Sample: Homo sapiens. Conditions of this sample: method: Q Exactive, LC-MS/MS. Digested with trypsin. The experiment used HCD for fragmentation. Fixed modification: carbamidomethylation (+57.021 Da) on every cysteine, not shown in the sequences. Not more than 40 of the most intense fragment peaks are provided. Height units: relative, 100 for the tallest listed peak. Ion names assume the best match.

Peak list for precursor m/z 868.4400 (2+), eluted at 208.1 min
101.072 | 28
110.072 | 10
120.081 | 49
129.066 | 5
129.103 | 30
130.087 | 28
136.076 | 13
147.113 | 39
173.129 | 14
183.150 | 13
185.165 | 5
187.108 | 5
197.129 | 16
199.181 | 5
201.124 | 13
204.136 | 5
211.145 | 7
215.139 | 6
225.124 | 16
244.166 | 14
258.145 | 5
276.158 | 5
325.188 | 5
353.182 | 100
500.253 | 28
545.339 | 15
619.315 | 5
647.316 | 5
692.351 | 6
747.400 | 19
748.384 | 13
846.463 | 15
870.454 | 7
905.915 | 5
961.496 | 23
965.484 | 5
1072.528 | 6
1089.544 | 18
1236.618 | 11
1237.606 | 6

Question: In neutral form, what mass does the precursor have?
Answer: The calculation (m/z − 1.00728) × 2 returns 1734.865 Da.

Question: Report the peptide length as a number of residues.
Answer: It has 14 residues.

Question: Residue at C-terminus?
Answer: Lysine, K.

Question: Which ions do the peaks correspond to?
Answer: 147.113 is y1 | 276.158 is y2 | 545.339 is y4 | 747.400 is y6 | 846.463 is y7 | 961.496 is y8 | 1089.544 is y9 | 1236.618 is y10 | 692.351 is y11++ | 225.124 is b2 | 353.182 is b3 | 500.253 is b4 | 647.316 is b5 | 129.103 is y1-H2O | 130.087 is y1-NH3 | 258.145 is y2-H2O | 1072.528 is y9-NH3 | 197.129 is a2 | 325.188 is a3 | 187.108 is internal-VS | 101.072 is imm Q | 120.081 is imm F

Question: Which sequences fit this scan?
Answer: (-17.03)-QLQFFQDVSDRIEK [confident, 99%]

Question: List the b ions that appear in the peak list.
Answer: b2, b3, b4 and b5.

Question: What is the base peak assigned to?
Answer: m/z 353.182: b3, the first 3 residues (QLQ), charge 1+.

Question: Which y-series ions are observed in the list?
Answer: y1, y2, y4, y6, y7, y8, y9, y10 and y11.